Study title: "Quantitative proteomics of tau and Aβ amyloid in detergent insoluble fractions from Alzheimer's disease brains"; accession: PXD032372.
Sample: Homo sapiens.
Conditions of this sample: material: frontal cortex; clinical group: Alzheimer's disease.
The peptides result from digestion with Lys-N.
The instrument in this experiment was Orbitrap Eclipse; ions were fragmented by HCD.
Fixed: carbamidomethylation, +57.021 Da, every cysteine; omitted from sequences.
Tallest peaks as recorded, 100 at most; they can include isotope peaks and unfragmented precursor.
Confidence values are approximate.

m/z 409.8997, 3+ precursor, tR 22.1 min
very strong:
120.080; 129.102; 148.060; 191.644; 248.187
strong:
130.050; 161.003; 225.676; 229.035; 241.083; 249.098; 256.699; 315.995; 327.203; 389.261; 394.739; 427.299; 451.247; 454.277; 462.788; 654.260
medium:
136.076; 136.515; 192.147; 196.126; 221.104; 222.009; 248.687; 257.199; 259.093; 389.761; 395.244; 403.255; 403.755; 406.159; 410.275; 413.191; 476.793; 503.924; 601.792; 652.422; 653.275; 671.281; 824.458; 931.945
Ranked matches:
1. KKAVIQHFQE: 99%
PTMs: none; Molecular formula: C56H90N16O15; Monoisotopic mass: 1226.6772 Da; Precursor mass error: +0.1 ppm; Share of listed intensity explained: 39%; Cleavages seen: 5 of 9; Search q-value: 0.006; From protein: Amyloid-beta precursor protein (APP, P05067); Measured neutral mass: 1226.677 Da; Order not fixed by the main ion series: A3-V4, I5-H7
Ion assignments: 120.080 imm F, 129.102 b2++, 130.050 y1-H2O, 148.060 y1, 259.093 y2-NH3, 394.739 b7-NH3++, 395.244 b7-NH3++ 13C, 403.255 b7++, 403.755 b7++ 13C, 406.159 y3-NH3, 413.191 QHF internal, 427.299 b4, 476.793 b8++, 671.281 y5-NH3